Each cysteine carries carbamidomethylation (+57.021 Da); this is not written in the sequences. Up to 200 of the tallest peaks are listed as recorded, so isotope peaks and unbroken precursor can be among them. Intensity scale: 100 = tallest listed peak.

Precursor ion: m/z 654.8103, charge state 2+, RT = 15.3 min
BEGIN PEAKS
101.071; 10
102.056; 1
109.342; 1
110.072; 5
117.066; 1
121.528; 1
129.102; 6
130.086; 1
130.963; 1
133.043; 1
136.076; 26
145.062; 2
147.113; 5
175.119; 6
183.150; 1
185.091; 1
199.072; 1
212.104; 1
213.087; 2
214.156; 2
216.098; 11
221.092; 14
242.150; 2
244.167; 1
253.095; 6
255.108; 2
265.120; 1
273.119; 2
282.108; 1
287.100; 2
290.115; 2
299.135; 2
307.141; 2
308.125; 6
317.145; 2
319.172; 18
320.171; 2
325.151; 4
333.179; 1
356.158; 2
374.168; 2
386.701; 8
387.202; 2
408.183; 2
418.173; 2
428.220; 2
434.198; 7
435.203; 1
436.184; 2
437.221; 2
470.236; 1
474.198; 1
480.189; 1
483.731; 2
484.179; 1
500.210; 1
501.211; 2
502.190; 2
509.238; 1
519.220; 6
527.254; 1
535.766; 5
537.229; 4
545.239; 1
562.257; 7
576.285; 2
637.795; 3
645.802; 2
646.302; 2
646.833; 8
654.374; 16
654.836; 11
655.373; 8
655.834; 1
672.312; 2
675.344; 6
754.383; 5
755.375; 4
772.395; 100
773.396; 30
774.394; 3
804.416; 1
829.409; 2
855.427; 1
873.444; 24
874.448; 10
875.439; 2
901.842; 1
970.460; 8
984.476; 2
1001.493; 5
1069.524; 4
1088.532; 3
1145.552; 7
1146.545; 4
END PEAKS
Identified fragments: 175.119: y1, 319.172: y3, 434.198: y4, 562.257: y5, 675.344: y6, 772.395: y7, 386.701: y7++, 873.444: y8, 437.221: y8++, 1001.493: y9, 1088.532: y10, 1145.552: y11, 221.092: b2, 308.125: b3, 436.184: b4, 537.229: b5, 545.239: y5-NH3, 754.383: y7-H2O, 755.375: y7-NH3, 855.427: y8-H2O, 428.220: y8-H2O++, 984.476: y9-NH3, 535.766: y10-H2O++, 290.115: b3-H2O, 418.173: b4-H2O, 519.220: b5-H2O, 509.238: a5, 645.802: prec-H2O++, 646.302: prec-NH3++, 117.066: GS-CO internal, 145.062: GS internal, 214.156: LQ-CO internal, 216.098: SQ internal, 242.150: LQ internal, 255.108: GSQ-H2O internal, 273.119: GSQ internal, 299.135: SQT-H2O internal, 317.145: SQT internal, 374.168: GSQT internal, 101.071: immonium Q, 136.076: immonium Y, 387.202: y7++ 13C, 435.203: y4 13C, 773.396: y7 13C, 774.394: y7 13C2, 874.448: y8 13C
Putative peptide: YGSQTPLQDGSR [99%]
Calculated mass: 1307.6106 Da
Precursor mass error: -3.5 ppm
Matched intensity: 72%
Organism: Homo sapiens
Precursor neutral mass: 1307.606 Da
Stretches of unproven order: G10-S11

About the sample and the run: The biological material was derived from Homo sapiens. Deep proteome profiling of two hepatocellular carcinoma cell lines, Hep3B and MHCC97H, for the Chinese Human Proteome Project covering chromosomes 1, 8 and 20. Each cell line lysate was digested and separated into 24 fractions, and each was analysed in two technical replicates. Sample details: run type: fraction series; strain: Hep3B; material: cells; health: hepatocellular carcinoma; method: Q Exactive, data-dependent LC-MS/MS; fraction: fraction 19. The fragments were produced by HCD.